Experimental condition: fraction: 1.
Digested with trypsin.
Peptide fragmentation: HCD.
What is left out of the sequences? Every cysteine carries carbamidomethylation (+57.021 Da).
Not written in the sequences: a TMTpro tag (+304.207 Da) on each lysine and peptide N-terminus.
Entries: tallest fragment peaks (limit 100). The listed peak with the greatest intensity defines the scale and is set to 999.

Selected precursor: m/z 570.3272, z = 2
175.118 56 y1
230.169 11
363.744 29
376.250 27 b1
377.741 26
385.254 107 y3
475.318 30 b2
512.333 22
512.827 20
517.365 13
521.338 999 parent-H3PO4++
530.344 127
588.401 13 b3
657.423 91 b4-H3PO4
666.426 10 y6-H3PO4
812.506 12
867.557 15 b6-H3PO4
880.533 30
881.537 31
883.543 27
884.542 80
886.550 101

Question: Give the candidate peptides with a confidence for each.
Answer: AVLS[Phospho]PIR
Match probability: 99%

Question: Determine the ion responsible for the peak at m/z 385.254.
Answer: What appears at m/z 385.254 is y3, namely the last 3 residues (PIR), charge 1+.

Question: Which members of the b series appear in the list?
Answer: b1, b2 and b3.

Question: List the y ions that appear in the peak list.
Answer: y1 and y3.